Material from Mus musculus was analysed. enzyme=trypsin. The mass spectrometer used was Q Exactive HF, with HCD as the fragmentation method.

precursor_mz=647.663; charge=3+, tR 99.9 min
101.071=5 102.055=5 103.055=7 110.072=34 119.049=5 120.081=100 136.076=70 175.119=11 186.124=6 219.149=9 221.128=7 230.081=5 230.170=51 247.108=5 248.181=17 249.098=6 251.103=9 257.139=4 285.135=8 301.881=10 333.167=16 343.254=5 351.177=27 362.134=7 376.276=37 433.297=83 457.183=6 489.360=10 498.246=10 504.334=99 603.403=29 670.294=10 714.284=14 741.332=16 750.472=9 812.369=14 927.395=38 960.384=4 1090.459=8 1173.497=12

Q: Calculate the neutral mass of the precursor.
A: 1939.967 Da, where the mass equals 3 times (m/z − 1.00728).

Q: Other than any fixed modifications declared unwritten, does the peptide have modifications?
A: Yes, this peptide carries a TMT 6/10/11-plex tag on K16.

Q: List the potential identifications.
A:
* NVHFGDAADYTFVAGK(tmt) 99%

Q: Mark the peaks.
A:
120.08  immonium F
504.33  y3
433.30  y2
136.08  immonium Y
230.17  intact tag
927.40  b9
376.28  y1
110.07  immonium H
603.40  y4
351.18  b3
741.33  b7
333.17  b3-H2O
812.37  b8
1173.50  b11-H2O
670.29  b6
498.25  b4
750.47  y5
1090.46  b10
285.14  int. HF
186.12  a2
457.18  int. HFGD
257.14  int. HF-CO

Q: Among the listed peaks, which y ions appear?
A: y1, y2, y3, y4 and y5.

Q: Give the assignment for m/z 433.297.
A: mz=433.297; ion=y2; description=the last 2 residues (GK), charge 1+

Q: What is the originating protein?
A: Titin (Ttn, A2ASS6), residues 3035 to 3050.